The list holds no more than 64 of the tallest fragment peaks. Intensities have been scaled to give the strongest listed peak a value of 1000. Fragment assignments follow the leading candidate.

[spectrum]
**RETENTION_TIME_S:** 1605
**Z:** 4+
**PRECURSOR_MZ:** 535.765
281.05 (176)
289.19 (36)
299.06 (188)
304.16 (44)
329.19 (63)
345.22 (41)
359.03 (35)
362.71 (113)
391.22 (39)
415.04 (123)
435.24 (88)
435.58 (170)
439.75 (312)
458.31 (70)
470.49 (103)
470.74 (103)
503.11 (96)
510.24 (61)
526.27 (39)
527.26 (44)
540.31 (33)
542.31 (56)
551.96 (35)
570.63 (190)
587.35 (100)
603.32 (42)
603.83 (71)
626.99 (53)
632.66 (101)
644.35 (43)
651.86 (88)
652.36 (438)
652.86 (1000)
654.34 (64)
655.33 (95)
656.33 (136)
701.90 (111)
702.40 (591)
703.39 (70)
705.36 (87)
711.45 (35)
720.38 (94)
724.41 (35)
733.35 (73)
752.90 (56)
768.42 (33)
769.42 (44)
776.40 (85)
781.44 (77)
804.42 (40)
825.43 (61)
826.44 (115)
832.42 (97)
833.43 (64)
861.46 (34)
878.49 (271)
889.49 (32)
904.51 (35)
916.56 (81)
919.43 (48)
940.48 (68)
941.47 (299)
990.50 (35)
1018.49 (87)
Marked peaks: 345.22: y3 +IGR, 458.31: y4 +I, 587.35: y5 +E, 724.41: y6 +H, 362.71: y6^2, 781.44: y7 +G, 391.22: y7^2, 878.49: y8 +P, 439.75: y8^2, 603.32: y11^2 +PMV, 570.63: y16^3, 632.66: y17^3 +W, 861.46: y8-17
Match: DEWGGSRFPMVPGHEIIGR [almost certain]
PTMs: none
Monoisotopic mass: 2139.0320 Da
Matched intensity: 20%
Bond coverage: 9 of 18
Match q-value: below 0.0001
From protein: Alcohol dehydrogenase (Q8KRC3)
Residues: 50-68
Protein's organism: Myxococcus xanthus
Order not fixed by the main ion series: D1-E2, G4-F8, P9-V11, I17-R19

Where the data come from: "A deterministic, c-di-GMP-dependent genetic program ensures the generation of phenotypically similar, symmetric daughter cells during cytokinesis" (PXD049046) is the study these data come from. Source species: Myxococcus xanthus. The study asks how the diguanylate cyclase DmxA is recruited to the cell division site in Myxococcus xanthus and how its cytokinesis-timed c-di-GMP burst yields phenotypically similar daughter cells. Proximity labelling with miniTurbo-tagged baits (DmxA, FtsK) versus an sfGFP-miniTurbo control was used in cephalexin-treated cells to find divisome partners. Sample conditions: material: cells; treatment: biotin 100 µM and cephalexin 35 µg/ml; time: 4 h; medium: 1% CTT liquid medium; extract: streptavidin enrichment of biotinylated proteins, on-bead tryptic digest. Proteins were digested with trypsin. MS2 spectra: HCD, acquired on Orbitrap Exploris 480.